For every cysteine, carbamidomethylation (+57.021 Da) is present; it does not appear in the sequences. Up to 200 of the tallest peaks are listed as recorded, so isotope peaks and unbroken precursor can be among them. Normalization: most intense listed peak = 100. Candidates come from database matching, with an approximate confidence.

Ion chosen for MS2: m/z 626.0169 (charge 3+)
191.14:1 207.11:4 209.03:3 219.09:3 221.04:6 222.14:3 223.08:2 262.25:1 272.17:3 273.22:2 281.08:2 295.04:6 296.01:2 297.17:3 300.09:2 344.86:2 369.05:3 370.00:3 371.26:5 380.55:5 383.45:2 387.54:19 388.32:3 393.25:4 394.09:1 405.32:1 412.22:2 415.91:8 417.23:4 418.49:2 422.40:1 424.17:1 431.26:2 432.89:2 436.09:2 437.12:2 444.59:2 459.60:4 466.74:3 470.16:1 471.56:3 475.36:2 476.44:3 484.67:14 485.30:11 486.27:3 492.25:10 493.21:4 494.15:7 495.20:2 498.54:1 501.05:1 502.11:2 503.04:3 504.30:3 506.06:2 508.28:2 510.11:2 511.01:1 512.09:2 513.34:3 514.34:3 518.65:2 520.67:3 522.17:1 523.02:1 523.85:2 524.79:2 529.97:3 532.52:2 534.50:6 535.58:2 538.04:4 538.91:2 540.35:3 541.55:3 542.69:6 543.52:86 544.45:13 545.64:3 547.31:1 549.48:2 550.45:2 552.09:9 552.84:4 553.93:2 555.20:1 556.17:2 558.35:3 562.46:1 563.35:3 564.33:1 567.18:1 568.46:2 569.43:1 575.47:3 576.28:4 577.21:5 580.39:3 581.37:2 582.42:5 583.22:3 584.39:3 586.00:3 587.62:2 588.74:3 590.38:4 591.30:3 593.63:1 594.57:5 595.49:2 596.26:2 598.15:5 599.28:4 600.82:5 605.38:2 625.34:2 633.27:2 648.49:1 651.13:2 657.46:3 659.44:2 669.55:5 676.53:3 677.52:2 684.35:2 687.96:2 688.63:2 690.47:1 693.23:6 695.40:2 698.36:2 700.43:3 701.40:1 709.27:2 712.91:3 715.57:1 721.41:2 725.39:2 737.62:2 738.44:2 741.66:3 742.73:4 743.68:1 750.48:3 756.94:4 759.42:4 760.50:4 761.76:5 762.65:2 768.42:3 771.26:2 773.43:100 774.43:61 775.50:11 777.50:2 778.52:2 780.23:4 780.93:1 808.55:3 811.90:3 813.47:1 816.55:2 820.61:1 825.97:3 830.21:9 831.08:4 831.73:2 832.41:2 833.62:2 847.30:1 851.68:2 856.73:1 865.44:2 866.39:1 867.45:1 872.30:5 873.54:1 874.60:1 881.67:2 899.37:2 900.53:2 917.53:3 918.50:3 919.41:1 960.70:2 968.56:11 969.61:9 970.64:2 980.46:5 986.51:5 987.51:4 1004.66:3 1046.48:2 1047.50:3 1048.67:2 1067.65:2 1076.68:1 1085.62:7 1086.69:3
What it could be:
  FAVVSALAASSVPALVMSR (98%)
Modified residues: none | Chemical formula: C84H142N22O24S | Theoretical neutral mass: 1875.0288 Da | Backbone bonds with an ion: 6 of 18 | From protein: 60S ribosomal protein L4 (TCDM_04279, V5BH60) | Location: 180-198 | Organism: Trypanosoma cruzi | Residues whose order the peaks leave open: F1-A2, S5-A8, S10-V12, P13-L15, V16-R19
Ion assignments: 219.09 is b2, 387.54 is y7(2+), 415.91 is b9(2+), 417.23 is b4, 492.25 is y4, 493.21 is y4 13C, 543.52 is b12-H2O(2+), 552.09 is b12(2+), 759.42 is b8, 773.43 is y7, 774.43 is y7 13C, 830.21 is b9, 831.08 is b9 13C

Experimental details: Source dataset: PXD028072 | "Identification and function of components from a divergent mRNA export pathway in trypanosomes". The specimen is from Trypanosoma cruzi Dm28c. Conditions of this sample: strain: Dm28c; genotype: wild type. Digest: trypsin. The instrument used was LTQ Orbitrap XL ETD. Fragment tolerance: 0.5 m/z.